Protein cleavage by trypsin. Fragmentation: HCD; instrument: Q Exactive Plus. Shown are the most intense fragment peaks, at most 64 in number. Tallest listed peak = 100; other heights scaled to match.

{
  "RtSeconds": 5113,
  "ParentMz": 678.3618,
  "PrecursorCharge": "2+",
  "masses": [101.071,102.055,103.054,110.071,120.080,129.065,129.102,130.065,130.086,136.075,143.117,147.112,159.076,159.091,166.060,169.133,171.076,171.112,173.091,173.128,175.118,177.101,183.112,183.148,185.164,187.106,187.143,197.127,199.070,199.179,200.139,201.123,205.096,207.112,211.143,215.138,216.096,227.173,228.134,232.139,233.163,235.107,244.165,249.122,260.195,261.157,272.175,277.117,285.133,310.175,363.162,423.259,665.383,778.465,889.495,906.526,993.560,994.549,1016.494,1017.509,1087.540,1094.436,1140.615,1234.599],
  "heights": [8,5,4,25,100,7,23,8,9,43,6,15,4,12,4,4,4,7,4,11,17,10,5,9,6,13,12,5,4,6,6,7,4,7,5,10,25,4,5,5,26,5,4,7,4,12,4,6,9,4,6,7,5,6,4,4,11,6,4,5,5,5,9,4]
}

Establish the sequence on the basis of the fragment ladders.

From precursor m/z 678.3618 and charge 2+, the neutral mass comes to 1354.709 Da.

The y series is read from the C-terminus and starts from water plus a proton (19.018):
y1 147.112: +128.094 = K
y2 260.195: +113.083 = L/I
y3 423.259: +163.064 = Y
y5 665.383: +242.124 = tentatively E + L/I, or K + N, order unknown
y6 778.465: +113.082 = L/I
y7 906.526: +128.061 = Q
y8 993.560: +87.034 = S
y9 1140.615: +147.055 = F
What is left from the last y ion to MH+: 215.10 = tentatively N + T, or Q + S, order unknown

b series, read from the N-terminus, starting from a proton (1.007):
b2 216.096: +215.089 = tentatively N + T, or Q + S, order unknown
b3 363.162: +147.066 = F

So far the sequence reads {215.089}FSQL{242.124}YLK, with masses in place of the unread parts. Any L could be I.

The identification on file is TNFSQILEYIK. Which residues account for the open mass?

TN weighs 215.091, for the gap of 215.089.
LE weighs 242.127, for the gap of 242.124.
Peptide mass: 1354.713 Da (calculated).

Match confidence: 99%
Ions assigned: 101.07 -> Imm-Q, 102.06 -> Imm-E, 120.08 -> Imm-F, 129.10 -> y1-H2O, 130.09 -> y1-NH3, 136.08 -> Imm-Y, 147.11 -> y1, 199.07 -> b2-NH3, 216.10 -> b2, 260.20 -> y2, 363.16 -> b3, 423.26 -> y3, 665.38 -> y5, 778.47 -> y6, 889.50 -> y7-NH3, 906.53 -> y7, 993.56 -> y8, 1140.62 -> y9